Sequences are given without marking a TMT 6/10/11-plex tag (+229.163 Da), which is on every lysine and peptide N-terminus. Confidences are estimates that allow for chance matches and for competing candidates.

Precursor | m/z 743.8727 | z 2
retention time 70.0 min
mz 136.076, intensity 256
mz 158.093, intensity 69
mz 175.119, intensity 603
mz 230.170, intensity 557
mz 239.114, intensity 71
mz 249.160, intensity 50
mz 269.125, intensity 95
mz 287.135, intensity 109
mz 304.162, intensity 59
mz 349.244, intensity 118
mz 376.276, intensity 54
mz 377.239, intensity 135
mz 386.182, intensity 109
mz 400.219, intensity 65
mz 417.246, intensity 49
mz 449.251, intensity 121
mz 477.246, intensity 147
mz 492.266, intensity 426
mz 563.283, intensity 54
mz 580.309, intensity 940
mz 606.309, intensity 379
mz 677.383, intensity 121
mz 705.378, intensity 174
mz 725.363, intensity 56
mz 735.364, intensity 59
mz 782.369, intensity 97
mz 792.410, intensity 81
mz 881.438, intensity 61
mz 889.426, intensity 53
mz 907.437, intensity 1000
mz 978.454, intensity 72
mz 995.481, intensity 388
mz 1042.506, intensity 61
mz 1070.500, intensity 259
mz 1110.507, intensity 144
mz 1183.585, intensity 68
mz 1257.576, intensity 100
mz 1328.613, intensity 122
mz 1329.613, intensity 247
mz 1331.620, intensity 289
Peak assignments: 175.119 y(1)+, 304.162 y(2)+, 417.246 y(3)+, 580.309 y(4)+, 782.369 y(6)+, 881.438 y(7)+, 995.481 y(8)+, 1110.507 y(9)+, 377.239 b(1)+, 492.266 b(2)+, 606.309 b(3)+, 705.378 b(4)+, 792.410 b(5)+, 907.437 b(6)+, 1070.500 b(7)+, 1183.585 b(8)+, 158.093 y(1)-NH3+, 287.135 y(2)-NH3+, 400.219 y(3)-NH3+, 563.283 y(4)-NH3+, 978.454 y(8)-NH3+, 889.426 b(6)-H2O+, 349.244 a(1)+, 677.383 a(4)+, 1042.506 a(7)+, 735.364 precursor-NH3++, 136.076 immonium Y, 230.170 intact tag
Interpretation: FDNVSDYLER (99%)
PTMs: only the fixed ones
Formula: C63[13C]4H100N15[15N]O22
Calculated monoisotopic mass: 1485.7303 Da
Mass error: +0.4 ppm
Intensity explained: 82%
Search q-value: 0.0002
Neutral mass: 1485.731 Da

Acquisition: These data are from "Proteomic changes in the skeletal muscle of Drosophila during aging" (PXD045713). The sample under study is from Drosophila melanogaster. Conditions of this sample: run type: fraction series; strain: w1118; material: thorax (skeletal muscle), male; mixed conditions: age 1 week and 8 weeks; fraction: 13. Protein cleavage by trypsin. Fragmentation by HCD; spectra measured on Orbitrap Fusion.